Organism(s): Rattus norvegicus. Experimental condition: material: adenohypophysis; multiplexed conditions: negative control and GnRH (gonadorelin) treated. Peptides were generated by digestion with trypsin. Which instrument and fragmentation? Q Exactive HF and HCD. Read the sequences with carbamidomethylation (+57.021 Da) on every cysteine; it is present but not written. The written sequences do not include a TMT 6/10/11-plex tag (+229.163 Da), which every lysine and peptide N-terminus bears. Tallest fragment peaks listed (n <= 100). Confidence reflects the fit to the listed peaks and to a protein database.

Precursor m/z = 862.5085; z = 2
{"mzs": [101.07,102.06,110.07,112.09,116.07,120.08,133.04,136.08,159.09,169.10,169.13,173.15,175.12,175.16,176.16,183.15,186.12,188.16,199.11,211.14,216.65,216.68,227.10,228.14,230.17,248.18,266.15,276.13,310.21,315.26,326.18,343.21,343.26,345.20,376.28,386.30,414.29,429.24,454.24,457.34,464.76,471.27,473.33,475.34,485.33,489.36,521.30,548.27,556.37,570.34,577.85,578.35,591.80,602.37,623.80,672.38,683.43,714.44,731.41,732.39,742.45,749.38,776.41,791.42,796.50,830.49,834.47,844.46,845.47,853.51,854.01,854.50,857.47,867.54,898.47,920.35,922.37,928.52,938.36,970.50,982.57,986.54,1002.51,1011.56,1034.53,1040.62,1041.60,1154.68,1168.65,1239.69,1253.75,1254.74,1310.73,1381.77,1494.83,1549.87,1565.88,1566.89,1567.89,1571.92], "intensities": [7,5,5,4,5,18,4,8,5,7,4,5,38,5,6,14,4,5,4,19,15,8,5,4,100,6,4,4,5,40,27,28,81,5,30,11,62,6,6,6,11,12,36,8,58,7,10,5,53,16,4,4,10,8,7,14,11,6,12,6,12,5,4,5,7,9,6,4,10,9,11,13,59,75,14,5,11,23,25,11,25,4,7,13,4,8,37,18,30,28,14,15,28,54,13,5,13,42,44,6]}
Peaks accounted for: 175.12 y1 +R | 343.21 y3 +PA | 471.27 y4 +Q | 570.34 y5 +V | 683.43 y6 +I | 796.50 y7 +L | 867.54 y8 +A | 982.57 y9 +D | 1168.65 y10 +W | 1239.69 y11 +A | 1310.73 y12 +A | 1381.77 y13 +A | 343.26 b1 +L | 414.29 b2 +A | 485.33 b3 +A | 556.37 b4 +A | 742.45 b5 +W | 857.47 b6 +D | 928.52 b7 +A | 1041.60 b8 +L | 1154.68 b9 +I | 1253.75 b10 +V | 326.18 y3-17 | 454.24 y4-17 | 315.26 a1 | 386.30 a2 | 457.34 a3 | 853.51 precursor-18(2+) | 169.10 int(PA) | 228.14 int(VQ) | 101.07 imm Q | 112.09 imm R-17 | 159.09 imm W | 230.17 intact tag | 854.01 precursor-18(2+) 13C
Sequence: LAAAWDALIVQPAR [99%]
PTMs: only the fixed ones | Chemical formula: C77[13C]4H131N20[15N]O20 | Calculated mass: 1722.9984 Da | Precursor error: +2.4 ppm | Matched intensity: 61% | Bonds covered: 12 of 13 | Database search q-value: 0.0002 | Protein match: ADP-dependent glucokinase (Adpgk, G3V784) | Species: Rattus norvegicus